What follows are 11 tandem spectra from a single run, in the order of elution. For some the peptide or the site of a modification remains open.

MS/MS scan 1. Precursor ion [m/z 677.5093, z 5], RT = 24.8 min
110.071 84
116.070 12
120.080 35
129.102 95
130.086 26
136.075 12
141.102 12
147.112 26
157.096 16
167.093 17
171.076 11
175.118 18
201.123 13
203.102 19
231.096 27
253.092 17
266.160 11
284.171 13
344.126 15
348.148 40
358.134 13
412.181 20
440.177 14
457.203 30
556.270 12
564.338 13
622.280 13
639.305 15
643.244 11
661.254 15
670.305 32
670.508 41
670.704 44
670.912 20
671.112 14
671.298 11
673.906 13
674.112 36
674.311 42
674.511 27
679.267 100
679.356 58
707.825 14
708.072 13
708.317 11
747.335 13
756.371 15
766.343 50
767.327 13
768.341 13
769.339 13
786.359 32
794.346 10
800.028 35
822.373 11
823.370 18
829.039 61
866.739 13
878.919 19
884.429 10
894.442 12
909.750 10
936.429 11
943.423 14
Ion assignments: 147.112 [y1 +K], 284.171 [y2 +H], 878.919 [y14++], 936.429 [y15++ +D], 670.305 [y16+++ +H], 747.335 [y19+++ +SSG], 766.343 [y20+++ +G], 800.028 [y21+++ +T], 829.039 [y22+++ +S], 866.739 [y23+++ +L], 909.750 [y24+++ +E], 943.423 [y25+++ +T], 157.096 [b2 +VG], 457.203 [b5 +GNE], 556.270 [b6 +V], 786.359 [b8 +TE], 130.086 [y1-NH3], 266.160 [y2-H2O], 440.177 [b5-NH3], 639.305 [b7-H2O], 768.341 [b8-H2O], 769.339 [b8-NH3], 129.102 [a2], 673.906 [precursor-H2O^5], 674.112 [precursor-NH3^5], 201.123 [int VT], 203.102 [int TE-CO], 231.096 [int TE], 253.092 [int HD], 358.134 [int GGNE], 110.071 [imm(H)], 120.080 [imm(F)], 674.311 [precursor-NH3^5 isotope], 674.511 [precursor-NH3^5 2nd isotope]
Peptide call: VGGNEVTELSTGSSGHDSSLFEDKNDH(+57.02)DKHK
How sure: 10%
Other contenders: VGGNEVTELSTGSSGHDSSLFEDKNDHDK(+57.02)HK (10%); VGGNEVTELSTGSSGHDSSLFEDK(+57.02)NDHDKHK (10%)
Observed mass: 3382.510 Da

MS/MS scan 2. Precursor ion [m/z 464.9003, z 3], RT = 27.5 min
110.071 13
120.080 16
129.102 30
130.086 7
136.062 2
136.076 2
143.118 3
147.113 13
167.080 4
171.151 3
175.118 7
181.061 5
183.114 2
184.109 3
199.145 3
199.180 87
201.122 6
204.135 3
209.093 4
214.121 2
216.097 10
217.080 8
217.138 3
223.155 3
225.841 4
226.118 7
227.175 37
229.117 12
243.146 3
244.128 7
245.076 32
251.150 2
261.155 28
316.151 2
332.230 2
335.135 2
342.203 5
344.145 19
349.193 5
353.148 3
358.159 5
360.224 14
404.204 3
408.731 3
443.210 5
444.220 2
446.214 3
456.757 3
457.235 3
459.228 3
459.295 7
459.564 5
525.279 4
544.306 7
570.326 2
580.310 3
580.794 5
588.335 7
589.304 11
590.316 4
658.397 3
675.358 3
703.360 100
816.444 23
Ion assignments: 147.113 [y1 +K], 204.135 [y2 +G], 332.230 [y3 +K], 544.306 [y5 +PD], 525.279 [y9++], 589.304 [y10++ +Q], 216.097 [b2 +SQ], 129.102 [y1-H2O], 130.086 [y1-NH3], 580.310 [y10-H2O++], 580.794 [y10-NH3++], 459.228 [precursor-NH3+++], 120.080 [imm(F)]
Peptide call: SQQMLNFPDKGK
How sure: 75%
Other contenders: none in contention
Observed mass: 1391.679 Da

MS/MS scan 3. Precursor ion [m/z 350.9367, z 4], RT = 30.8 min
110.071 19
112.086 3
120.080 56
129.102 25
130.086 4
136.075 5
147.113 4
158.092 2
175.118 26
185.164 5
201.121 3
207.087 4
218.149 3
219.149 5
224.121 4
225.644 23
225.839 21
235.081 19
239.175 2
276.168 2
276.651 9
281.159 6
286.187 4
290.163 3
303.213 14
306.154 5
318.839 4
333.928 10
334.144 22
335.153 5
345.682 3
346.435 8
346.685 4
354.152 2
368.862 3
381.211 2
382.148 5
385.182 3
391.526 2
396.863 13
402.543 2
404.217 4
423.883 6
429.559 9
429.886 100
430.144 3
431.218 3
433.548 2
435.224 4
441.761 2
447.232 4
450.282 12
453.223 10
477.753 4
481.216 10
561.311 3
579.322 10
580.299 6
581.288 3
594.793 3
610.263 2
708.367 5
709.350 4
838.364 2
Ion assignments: 175.118 [y1 +R], 303.213 [y2 +K], 450.282 [y3 +F], 225.644 [y3++], 579.322 [y4 +E], 290.163 [y4++], 708.367 [y5 +E], 404.217 [y6++ +V], 477.753 [y7++ +F], 318.839 [y7+++], 594.793 [y9++ +N(-17.03)H], 396.863 [y9+++], 429.886 [y10+++ +V], 447.232 [b4], 224.121 [b4++], 158.092 [y1-NH3], 286.187 [y2-NH3], 561.311 [y4-H2O], 281.159 [y4-H2O++], 345.682 [y5-H2O++], 185.164 [a2], 346.435 [precursor-H2O++++], 346.685 [precursor-NH3++++], 207.087 [int N(-17.03)H-CO], 235.081 [int N(-17.03)H], 276.168 [int FK], 382.148 [int N(-17.03)HF], 481.216 [int VN(-17.03)HF], 110.071 [imm(H)], 112.086 [imm(R-NH3)], 120.080 [imm(F)]
Peptide call: LVN(-17.03)HFVEEFKR
How sure: 70%
Other contenders: none in contention
Observed mass: 1399.718 Da

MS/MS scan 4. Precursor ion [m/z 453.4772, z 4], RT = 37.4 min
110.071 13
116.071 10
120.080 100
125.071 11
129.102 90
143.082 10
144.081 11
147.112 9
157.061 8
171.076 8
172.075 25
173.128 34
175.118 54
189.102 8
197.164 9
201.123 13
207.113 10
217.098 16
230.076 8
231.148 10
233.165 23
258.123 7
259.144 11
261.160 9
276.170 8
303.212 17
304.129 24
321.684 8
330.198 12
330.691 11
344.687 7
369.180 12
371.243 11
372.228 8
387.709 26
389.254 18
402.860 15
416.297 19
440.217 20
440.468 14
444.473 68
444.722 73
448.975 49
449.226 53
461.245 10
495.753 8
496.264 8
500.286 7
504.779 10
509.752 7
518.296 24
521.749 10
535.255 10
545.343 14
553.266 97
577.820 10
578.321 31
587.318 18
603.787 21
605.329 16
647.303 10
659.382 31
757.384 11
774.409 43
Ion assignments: 175.118 [y1 +R], 303.212 [y2 +K], 416.297 [y3 +L], 545.343 [y4 +E], 659.382 [y5 +N], 330.198 [y5++], 495.753 [y8++ +SFN(-17.03)], 553.266 [y9++ +D], 369.180 [y9+++], 603.787 [y10++ +T], 402.860 [y10+++], 647.303 [y11++ +S], 276.170 [b2 +KF], 389.254 [b3 +L], 518.296 [b4 +E], 605.329 [b5 +S], 321.684 [y5-NH3++], 259.144 [b2-NH3], 371.243 [b3-H2O], 372.228 [b3-NH3], 500.286 [b4-H2O], 587.318 [b5-H2O], 344.687 [b6-H2O++], 448.975 [precursor-H2O++++], 449.226 [precursor-NH3++++], 233.165 [int FL-CO], 261.160 [int FL], 120.080 [imm(F)]
Peptide call: KFLESTDSFN(-17.03)NELKR
How sure: 70%
Other contenders: none in contention
Observed mass: 1809.880 Da

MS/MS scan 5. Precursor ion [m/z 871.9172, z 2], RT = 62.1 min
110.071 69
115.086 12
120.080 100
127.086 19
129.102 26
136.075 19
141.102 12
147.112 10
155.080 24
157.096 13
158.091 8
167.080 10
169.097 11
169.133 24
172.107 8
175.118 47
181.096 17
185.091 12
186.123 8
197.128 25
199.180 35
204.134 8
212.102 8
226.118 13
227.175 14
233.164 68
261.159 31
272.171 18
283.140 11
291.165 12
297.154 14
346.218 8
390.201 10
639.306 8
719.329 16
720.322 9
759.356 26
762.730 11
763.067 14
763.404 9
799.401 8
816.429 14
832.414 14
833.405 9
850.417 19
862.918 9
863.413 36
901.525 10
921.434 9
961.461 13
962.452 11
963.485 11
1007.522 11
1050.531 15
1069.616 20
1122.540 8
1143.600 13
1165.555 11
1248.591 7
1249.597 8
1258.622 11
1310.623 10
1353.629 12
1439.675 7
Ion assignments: 175.118 [y1 +R], 346.218 [y2 +K(+43.01)], 816.429 [y6], 1050.531 [y8 +SF], 1165.555 [y9 +D], 1353.629 [y11 +ST], 261.159 [b2 +FL], 390.201 [b3 +E], 158.091 [y1-NH3], 799.401 [y6-NH3], 1248.591 [y10-H2O], 233.164 [a2], 862.918 [precursor-H2O++], 863.413 [precursor-NH3++], 120.080 [imm(F)], 1249.597 [y10-H2O isotope]
Peptide call: FLESTDSFNNELK(+43.01)R
How sure: 90%
Other contenders: none in contention
Error: -4.2 ppm | Backbone bonds with an ion: 7 of 13 | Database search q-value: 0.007 | Observed mass: 1741.820 Da

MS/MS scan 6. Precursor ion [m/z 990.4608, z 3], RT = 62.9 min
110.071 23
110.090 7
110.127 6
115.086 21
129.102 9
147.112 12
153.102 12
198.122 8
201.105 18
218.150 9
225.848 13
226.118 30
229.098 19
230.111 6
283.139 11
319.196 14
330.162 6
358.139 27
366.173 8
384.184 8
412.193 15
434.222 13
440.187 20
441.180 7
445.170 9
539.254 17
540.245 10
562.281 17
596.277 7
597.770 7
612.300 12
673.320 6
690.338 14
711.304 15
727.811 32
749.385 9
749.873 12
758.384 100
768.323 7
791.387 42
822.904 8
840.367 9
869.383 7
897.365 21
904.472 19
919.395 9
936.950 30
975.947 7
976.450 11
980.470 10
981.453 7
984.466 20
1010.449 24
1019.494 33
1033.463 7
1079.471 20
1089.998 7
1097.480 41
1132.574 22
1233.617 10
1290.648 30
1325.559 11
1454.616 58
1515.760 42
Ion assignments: 147.112 [y1 +K], 218.150 [y2 +A], 319.196 [y3 +T], 434.222 [y4 +D], 562.281 [y5 +Q], 690.338 [y6 +Q], 791.387 [y7 +T], 904.472 [y8 +I], 1019.494 [y9 +D], 1132.574 [y10 +L], 1233.617 [y11 +T], 1290.648 [y12 +G], 1515.760 [y14 +PQ], 758.384 [y14++], 822.904 [y15++ +E], 936.950 [y17++ +PM], 980.470 [y18++ +S], 440.187 [b4], 539.254 [b5 +V], 596.277 [b6 +G], 711.304 [b7 +N(+0.98)], 768.323 [b8 +G], 897.365 [b9 +E], 1010.449 [b10 +I], 1097.480 [b11 +S], 597.770 [b12++ +P], 1454.616 [b14 +ME], 727.811 [b14++], 840.367 [b16++ +PQ], 919.395 [b18++ +GT], 975.947 [b19++ +L], 1033.463 [b20++ +D], 1089.998 [b21++ +I], 129.102 [y1-H2O], 749.873 [y14-NH3++], 1079.471 [b11-H2O], 412.193 [a4], 984.466 [precursor-H2O+++], 198.122 [int PQ-CO], 201.105 [int PM-CO], 226.118 [int PQ], 229.098 [int PM], 230.111 [int TQ], 283.139 [int PQG], 330.162 [int EIS], 358.139 [int PME], 384.184 [int PQGT], 445.170 [int SPME], 612.300 [int PQGTLD], 110.071 [imm(H)], 976.450 [b19++ isotope]
Peptide call: TSNHVGN(+0.98)GEISPMEPQGTLDITQQDTAK
How sure: 99%
Other contenders: none in contention
Error: -3.8 ppm | Backbone bonds with an ion: 23 of 27 | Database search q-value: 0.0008 | Observed mass: 2968.361 Da

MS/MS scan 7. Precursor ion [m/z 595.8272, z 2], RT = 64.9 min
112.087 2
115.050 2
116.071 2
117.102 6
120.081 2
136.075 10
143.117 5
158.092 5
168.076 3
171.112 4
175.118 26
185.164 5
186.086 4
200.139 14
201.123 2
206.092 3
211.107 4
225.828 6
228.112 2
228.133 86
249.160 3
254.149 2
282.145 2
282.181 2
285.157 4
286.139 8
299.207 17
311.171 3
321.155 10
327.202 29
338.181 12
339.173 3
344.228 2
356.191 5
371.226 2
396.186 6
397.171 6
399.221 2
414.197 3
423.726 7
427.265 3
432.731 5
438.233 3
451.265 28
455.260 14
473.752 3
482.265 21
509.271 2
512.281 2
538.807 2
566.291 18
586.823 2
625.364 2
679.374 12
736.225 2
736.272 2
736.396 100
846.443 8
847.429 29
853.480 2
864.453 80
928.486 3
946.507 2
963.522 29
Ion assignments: 175.118 [y1 +R], 338.181 [y2 +Y], 451.265 [y3 +L], 566.291 [y4 +D], 679.374 [y5 +L], 736.396 [y6 +G], 864.453 [y7 +Q], 432.731 [y7++], 963.522 [y8 +V], 482.265 [y8++], 538.807 [y9++ +I], 115.050 [b2 +GG], 228.133 [b3 +I], 327.202 [b4 +V], 455.260 [b5 +Q], 512.281 [b6 +G], 625.364 [b7 +L], 853.480 [b9 +DL], 158.092 [y1-NH3], 321.155 [y2-NH3], 846.443 [y7-H2O], 847.429 [y7-NH3], 423.726 [y7-H2O++], 473.752 [y8-NH3++], 438.233 [b5-NH3], 200.139 [a3], 299.207 [a4], 427.265 [a5], 586.823 [precursor-H2O++], 143.117 [int GI-CO], 171.112 [int GI], 186.086 [int QG], 285.157 [int VQG], 286.139 [int GLD], 399.221 [int GLDL], 414.197 [int QGLD], 112.087 [imm(R-NH3)], 136.075 [imm(Y)]
Peptide call: GGIVQGLDLYR
How sure: 99%
Other contenders: none in contention
Error: -4.8 ppm | Backbone bonds with an ion: 9 of 10 | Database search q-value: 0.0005 | Observed mass: 1189.640 Da

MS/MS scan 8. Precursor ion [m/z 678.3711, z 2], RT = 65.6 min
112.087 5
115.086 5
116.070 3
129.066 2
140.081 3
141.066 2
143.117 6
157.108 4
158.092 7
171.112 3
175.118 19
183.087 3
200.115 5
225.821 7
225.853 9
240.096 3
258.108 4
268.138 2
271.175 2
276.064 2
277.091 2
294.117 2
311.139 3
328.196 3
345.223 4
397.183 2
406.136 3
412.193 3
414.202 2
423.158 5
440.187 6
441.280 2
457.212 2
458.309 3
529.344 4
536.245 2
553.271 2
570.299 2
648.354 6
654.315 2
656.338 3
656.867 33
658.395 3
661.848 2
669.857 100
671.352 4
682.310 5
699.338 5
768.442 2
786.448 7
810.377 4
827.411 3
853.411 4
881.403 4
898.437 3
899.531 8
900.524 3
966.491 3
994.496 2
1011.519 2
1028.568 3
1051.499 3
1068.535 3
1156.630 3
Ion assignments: 175.118 [y1 +R], 345.223 [y3 +GI], 458.309 [y4 +L], 529.344 [y5 +A], 786.448 [y7 +EQ], 899.531 [y8 +L], 1028.568 [y9 +E], 1156.630 [y10 +Q], 200.115 [b1 +(+43.01)-R], 457.212 [b3 +QE], 570.299 [b4 +L], 699.338 [b5 +E], 827.411 [b6 +Q], 414.202 [b6++], 898.437 [b7 +A], 1011.519 [b8 +L], 1068.535 [b9 +G], 157.108 [y1-H2O], 158.092 [y1-NH3], 271.175 [y2-NH3], 328.196 [y3-NH3], 441.280 [y4-NH3], 768.442 [y7-H2O], 440.187 [b3-NH3], 553.271 [b4-NH3], 682.310 [b5-NH3], 810.377 [b6-NH3], 881.403 [b7-NH3], 994.496 [b8-NH3], 1051.499 [b9-NH3], 669.857 [precursor-NH3++], 143.117 [int LG-CO], 171.112 [int LG], 240.096 [int QE-H2O], 258.108 [int QE], 112.087 [imm(R-NH3)]
Peptide call: (+43.01)-RQELEQALGIR
How sure: 90%
Other contenders: none in contention
Error: -3.0 ppm | Backbone bonds with an ion: 10 of 10 | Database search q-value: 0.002 | Observed mass: 1354.728 Da

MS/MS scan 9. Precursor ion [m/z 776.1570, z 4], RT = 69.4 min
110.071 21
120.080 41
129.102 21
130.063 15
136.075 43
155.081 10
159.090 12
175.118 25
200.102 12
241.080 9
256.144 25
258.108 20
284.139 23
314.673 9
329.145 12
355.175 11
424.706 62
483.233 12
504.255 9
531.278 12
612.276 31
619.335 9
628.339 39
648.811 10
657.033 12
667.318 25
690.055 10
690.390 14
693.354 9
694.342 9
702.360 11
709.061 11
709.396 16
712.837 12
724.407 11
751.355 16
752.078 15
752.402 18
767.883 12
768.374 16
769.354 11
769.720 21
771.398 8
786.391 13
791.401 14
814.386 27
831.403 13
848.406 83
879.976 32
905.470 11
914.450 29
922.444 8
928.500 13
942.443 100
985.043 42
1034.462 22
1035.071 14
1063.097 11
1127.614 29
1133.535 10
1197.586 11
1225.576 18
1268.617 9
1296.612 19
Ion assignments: 175.118 [y1 +R], 531.278 [y4 +C(+57.02)PV], 694.342 [y5 +Y], 751.355 [y6 +G], 848.406 [y7 +P], 424.706 [y7++], 1034.462 [y9 +GE], 1133.535 [y10 +V], 724.407 [b13++], 879.976 [b16++ +PVD], 928.500 [b17++ +P], 619.335 [b17+++], 985.043 [b18++ +I], 657.033 [b18+++], 690.055 [b19+++ +V], 1063.097 [b20++ +G], 709.061 [b20+++], 1127.614 [b21++ +E], 752.078 [b21+++], 110.071 [imm(H)], 136.075 [imm(Y)], 690.390 [b19+++ isotope], 709.396 [b20+++ isotope]
Peptide call: RKPDGTTTLGLLH(+57.02)PVDPIVGEPGYC(+57.02)PVR
How sure: 15%
Other contenders: RK(+57.02)PDGTTTLGLLHPVDPIVGEPGYC(+57.02)PVR (15%)
Observed mass: 3100.599 Da

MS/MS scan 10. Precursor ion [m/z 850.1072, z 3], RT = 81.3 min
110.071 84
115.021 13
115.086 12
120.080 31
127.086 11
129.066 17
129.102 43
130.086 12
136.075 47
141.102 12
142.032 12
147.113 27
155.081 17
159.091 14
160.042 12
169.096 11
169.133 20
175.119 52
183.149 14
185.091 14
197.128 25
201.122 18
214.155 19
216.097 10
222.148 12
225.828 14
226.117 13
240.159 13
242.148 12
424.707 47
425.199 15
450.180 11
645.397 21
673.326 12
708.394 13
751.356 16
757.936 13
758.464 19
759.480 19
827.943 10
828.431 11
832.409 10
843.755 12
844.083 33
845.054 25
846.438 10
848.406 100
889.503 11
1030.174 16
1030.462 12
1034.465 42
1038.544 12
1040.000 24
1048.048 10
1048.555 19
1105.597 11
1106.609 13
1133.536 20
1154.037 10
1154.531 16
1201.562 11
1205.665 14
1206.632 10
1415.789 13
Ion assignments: 175.119 [y1 +R], 751.356 [y6], 848.406 [y7 +P], 424.707 [y7++], 1034.465 [y9 +GE], 1133.536 [y10 +V], 1205.665 [b12], 1415.789 [b14 +PI], 708.394 [b14++], 757.936 [b15++ +V], 110.071 [imm(H)], 136.075 [imm(Y)]
Peptide call: GTTTLGLLHPVDPIVGEPGYC(+57.02)PVR
How sure: 85%
Other contenders: none in contention
Error: -6.2 ppm | Backbone bonds with an ion: 6 of 23 | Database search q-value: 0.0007 | Observed mass: 2547.300 Da

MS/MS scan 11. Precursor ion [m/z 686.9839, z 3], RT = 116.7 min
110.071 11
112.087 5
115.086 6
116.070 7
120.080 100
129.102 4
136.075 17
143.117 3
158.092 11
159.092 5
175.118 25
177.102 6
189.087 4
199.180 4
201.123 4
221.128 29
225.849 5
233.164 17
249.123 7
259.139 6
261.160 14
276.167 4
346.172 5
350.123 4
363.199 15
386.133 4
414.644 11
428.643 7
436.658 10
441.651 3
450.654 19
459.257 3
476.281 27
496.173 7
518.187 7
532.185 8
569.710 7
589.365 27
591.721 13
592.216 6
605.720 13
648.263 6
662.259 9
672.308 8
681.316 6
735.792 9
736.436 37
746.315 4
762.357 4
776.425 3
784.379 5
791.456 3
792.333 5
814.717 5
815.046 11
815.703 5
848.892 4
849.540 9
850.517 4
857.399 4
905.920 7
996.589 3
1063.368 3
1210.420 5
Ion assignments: 175.118 [y1 +R], 276.167 [y2 +T], 363.199 [y3 +S], 476.281 [y4 +L], 589.365 [y5 +L], 736.436 [y6 +F], 996.589 [y8 +FI], 784.379 [y13++], 848.892 [y14++ +E], 905.920 [y15++ +N], 249.123 [b2 +TF], 1063.368 [b9], 1210.420 [b10 +F], 158.092 [y1-NH3], 259.139 [y2-NH3], 346.172 [y3-NH3], 459.257 [y4-NH3], 221.128 [a2], 681.316 [precursor-NH3+++], 189.087 [int ST], 201.123 [int LS], 233.164 [int FI-CO], 261.160 [int FI], 112.087 [imm(R-NH3)], 120.080 [imm(F)], 136.075 [imm(Y)]
Peptide call: TFNEPGSEYFIFLLSTR with a calcium ion in place of two protons (+37.947 Da); the site is not settled
How sure: 90%
Other contenders: none in contention
Observed mass: 2057.930 Da

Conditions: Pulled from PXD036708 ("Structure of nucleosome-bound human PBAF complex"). Biological source: Homo sapiens. Recorded for this sample: strain: Expi293F; material: purified recombinant PBAF complex bound to acetylated nucleosome; treatment: DSS cross-linking with ADP-BeF3. Protease for the digest: trypsin. Setup: Q Exactive, HCD.